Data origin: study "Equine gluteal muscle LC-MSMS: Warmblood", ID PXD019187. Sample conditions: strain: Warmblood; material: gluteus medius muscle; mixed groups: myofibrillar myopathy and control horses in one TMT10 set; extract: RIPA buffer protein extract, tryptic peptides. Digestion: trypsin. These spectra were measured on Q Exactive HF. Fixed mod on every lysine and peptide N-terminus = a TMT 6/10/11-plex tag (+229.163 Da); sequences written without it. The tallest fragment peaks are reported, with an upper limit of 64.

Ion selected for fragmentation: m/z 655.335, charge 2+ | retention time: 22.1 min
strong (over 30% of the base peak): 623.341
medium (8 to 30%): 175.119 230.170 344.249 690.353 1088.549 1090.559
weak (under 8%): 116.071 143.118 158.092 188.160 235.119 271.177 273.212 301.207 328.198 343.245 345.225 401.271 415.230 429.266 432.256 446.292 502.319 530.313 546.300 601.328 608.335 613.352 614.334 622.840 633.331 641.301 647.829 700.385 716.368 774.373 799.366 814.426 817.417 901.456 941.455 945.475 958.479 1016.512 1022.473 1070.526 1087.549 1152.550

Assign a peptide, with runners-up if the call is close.
AQTM[Oxidation]SNSGIR
Conf.: 99%
Next best: none found

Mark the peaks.
158.092 y1-NH3, 175.119 y1, 230.170 cleaved tag, 271.177 y2-NH3, 273.212 a1, 301.207 b1, 328.198 y3-NH3, 345.225 y3, 401.271 a2, 415.230 y4-NH3, 429.266 b2, 432.256 y4, 502.319 a3, 530.313 b3, 546.300 y5, 613.352 b4-CH4SO, 623.341 p-CH4SO 2+, 633.331 y6, 700.385 b5-CH4SO, 716.368 y7-CH4SO, 814.426 b6-CH4SO, 817.417 y8-CH4SO, 901.456 b7-CH4SO, 945.475 y9-CH4SO, 958.479 b8-CH4SO, 1022.473 b8

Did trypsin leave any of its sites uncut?
Zero.